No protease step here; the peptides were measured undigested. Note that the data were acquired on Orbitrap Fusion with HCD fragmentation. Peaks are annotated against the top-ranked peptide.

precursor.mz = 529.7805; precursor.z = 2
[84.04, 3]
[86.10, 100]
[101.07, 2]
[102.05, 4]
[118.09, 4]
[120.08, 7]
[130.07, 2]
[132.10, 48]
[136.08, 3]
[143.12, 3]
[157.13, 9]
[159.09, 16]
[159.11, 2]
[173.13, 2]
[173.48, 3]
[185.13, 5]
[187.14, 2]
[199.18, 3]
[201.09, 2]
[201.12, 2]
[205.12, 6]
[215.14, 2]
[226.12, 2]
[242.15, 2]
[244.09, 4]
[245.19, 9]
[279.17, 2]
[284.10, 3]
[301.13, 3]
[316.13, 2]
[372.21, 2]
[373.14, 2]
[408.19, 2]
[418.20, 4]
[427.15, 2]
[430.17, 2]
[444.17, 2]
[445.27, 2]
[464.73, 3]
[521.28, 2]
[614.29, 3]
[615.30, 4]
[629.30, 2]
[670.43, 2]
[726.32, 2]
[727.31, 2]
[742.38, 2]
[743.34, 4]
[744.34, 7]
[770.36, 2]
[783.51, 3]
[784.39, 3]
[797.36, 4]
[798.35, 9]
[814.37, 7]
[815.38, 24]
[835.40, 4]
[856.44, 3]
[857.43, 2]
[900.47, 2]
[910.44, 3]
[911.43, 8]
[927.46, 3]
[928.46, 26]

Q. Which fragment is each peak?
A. immonium E-H2O = 84.04; immonium L/I = 86.10; immonium E = 102.05; y1+ = 132.10; a2+ = 157.13; immonium W = 159.09; b2+ = 185.13; int. EA = 201.09; int. NE = 244.09; y2+ = 245.19; int. WN = 301.13; int. NEE = 373.14; int. WNE = 430.17; int. NEEA = 444.17; y4+ = 445.27; b5+ = 614.29; b7+ = 814.37; b8+ = 927.46

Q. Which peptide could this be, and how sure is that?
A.
- ALWNEEALL (confidence 99%)

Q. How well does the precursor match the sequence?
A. Against the calculated m/z of 529.7795, the error is +1.9 ppm.

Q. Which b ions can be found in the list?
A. b2, b5, b7 and b8.

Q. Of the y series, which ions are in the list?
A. y1, y2 and y4.